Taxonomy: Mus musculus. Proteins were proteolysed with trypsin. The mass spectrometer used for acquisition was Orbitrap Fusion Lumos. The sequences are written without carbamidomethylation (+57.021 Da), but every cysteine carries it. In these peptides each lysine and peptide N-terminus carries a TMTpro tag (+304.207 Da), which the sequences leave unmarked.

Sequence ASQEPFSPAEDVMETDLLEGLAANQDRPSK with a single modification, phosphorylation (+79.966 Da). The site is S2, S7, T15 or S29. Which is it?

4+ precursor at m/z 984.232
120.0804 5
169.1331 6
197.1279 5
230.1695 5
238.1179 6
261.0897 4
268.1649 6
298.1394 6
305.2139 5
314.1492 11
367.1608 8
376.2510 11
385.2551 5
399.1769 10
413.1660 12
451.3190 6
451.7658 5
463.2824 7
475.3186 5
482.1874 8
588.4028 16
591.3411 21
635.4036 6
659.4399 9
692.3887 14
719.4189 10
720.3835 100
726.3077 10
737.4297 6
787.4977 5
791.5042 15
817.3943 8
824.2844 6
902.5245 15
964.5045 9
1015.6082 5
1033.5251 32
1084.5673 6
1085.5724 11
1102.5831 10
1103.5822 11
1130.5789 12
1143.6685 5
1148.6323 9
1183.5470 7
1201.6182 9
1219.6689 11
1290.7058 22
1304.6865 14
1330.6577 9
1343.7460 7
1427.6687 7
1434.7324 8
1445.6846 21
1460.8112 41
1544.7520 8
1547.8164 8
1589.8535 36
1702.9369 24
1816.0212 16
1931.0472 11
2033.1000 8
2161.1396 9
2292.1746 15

The modification sits at S7, so the peptide is ASQEPFS[Phospho]PAEDVMETDLLEGLAANQDRPSK. Fits S7, not S2: b3 at 591.3411, b4 at 720.3835 and b6 at 964.5045. For y17 at 2161.1396 and y18 at 2292.1746, S7 gives a match and placement on T15 gives none. S7 fits y11 at 1460.8112, y12 at 1589.8535 and y13 at 1702.9369; the alternative, S29, fails to.

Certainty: near certain
Interpreted peaks: b4 at 720.3835, y11 at 1460.8112, y12 at 1589.8535, b7-H3PO4 at 1033.5251, y13 at 1702.9369, y9 at 1290.7058, b11-H3PO4 at 1445.6846, b3 at 591.3411, y14 at 1816.0212, y4 at 791.5042, y18 at 2292.1746, a4 at 692.3887, internal-PAED at 413.1660, b8-H3PO4 at 1130.5789, y8 at 1219.6689, b1 at 376.2510, y15 at 1931.0472, b9-H3PO4 at 1201.6182, b10-H3PO4 at 1330.6577, b6 at 964.5045, y7 at 1148.6323, y17 at 2161.1396, b12-H3PO4 at 1544.7520, b2 at 463.2824, internal-PAE at 298.1394, y1 at 451.3190, y3 at 635.4036, intact tag at 305.2139, immonium F at 120.0804, internal-ME at 261.0897